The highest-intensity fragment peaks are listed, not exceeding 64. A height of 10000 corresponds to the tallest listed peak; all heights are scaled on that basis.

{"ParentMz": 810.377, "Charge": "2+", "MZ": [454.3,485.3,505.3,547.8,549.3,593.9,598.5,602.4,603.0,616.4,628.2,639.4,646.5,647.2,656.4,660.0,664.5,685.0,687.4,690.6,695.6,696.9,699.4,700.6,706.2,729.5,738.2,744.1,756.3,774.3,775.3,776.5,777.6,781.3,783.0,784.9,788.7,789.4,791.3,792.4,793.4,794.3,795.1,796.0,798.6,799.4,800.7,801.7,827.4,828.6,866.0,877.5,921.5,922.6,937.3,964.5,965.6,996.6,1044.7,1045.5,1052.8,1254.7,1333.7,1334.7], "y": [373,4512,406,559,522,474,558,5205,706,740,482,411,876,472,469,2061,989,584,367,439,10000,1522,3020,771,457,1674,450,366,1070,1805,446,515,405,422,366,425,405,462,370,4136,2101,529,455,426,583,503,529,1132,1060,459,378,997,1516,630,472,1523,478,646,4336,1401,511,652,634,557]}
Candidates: {"WDDPAAHQPALQDR": "90%"}
Mods: none; Calculated mass: 1618.7488 Da; Backbone bonds with an ion: 5 of 13; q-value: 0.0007; From protein: Methyltransferase domain-containing protein (CHLRE_01g051000v5, A8HNF0); Location: 158-171; Precursor neutral mass: 1618.739 Da; Order not fixed by the main ion series: W1-D2, D3-A6, A10-R14
Labelled peaks:
y5 602.4
y6 699.4
y12++ 660.0
y8 964.5
b8 921.5
precursor-H2O++ 801.7
y7 827.4
y6 isotope 700.6
b8 isotope 922.6
y8 isotope 965.6
b6 656.4
y7 isotope 828.6

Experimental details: The specimen is from Chlamydomonas reinhardtii. Enzyme: trypsin. Fragments were measured at unit resolution, so match them within 0.5 m/z.